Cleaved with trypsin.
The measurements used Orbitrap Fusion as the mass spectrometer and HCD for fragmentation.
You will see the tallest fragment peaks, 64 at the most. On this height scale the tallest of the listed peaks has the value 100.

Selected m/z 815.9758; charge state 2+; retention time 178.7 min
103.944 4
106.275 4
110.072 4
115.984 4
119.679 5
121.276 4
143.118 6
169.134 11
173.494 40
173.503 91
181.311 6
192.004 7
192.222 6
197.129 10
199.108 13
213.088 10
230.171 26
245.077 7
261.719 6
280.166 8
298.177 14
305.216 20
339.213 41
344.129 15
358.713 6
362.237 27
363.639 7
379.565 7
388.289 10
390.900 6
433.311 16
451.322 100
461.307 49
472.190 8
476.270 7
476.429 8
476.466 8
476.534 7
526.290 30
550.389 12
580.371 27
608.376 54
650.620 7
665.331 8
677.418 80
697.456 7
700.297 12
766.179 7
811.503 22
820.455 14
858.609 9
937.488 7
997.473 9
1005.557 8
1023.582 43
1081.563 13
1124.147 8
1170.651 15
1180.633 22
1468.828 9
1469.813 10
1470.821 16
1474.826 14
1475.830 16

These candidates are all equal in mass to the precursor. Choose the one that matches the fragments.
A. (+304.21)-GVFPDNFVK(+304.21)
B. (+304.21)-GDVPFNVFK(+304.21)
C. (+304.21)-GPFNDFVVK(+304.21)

Answer: A
Matching b and y ions: 12 for A, 6 for B and 5 for C.

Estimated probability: 0.99
Annotated peaks: 305.216: cleaved tag | 362.237: b1 | 433.311: a2 | 451.322: y1 | 461.307: b2 | 550.389: y2 | 608.376: b3 | 697.456: y3 | 811.503: y4 | 820.455: b5 | 1023.582: y6 | 1081.563: b7 | 1170.651: y7 | 1180.633: b8